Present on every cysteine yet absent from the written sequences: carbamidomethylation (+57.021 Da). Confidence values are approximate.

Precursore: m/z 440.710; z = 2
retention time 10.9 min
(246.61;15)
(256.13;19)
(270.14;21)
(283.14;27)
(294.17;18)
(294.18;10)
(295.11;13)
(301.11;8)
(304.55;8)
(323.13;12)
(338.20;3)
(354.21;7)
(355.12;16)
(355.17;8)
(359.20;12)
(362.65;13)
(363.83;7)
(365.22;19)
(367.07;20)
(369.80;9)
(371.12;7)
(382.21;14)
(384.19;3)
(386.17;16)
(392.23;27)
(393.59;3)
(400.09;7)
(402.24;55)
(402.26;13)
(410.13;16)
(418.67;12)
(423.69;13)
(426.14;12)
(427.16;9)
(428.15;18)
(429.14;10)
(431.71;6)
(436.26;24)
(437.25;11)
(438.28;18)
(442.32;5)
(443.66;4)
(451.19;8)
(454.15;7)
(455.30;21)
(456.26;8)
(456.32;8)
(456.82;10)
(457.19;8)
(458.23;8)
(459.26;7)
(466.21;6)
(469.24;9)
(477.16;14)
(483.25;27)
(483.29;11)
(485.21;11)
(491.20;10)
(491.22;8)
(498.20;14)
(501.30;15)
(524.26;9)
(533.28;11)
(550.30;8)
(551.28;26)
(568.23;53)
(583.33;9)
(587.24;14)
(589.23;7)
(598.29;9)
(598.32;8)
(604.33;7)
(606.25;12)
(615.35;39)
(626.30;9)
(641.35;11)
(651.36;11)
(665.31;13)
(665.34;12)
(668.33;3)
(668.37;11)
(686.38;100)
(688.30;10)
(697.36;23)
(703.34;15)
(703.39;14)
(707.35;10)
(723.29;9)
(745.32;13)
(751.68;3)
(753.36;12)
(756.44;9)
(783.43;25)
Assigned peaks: [(551.28, "y5"), (436.26, "y4"), (365.22, "y3"), (498.20, "b5-18"), (587.24, "b6"), (665.31, "y6"), (294.18, "y2"), (427.16, "b4-18"), (431.71, "parent-18^2+")]
Top hit: QSNDAAFK
Confidence: likely, 75%
Lower-ranked matches: something unlisted (unlikely, 25%)

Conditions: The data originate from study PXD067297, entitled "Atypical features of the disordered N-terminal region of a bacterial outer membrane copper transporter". The sample comes from Caulobacter vibrioides NA1000. Sample details: strain: NA1000; medium: PYE. Proteolytic enzyme: trypsin. For these measurements the instrument was timsTOF Pro.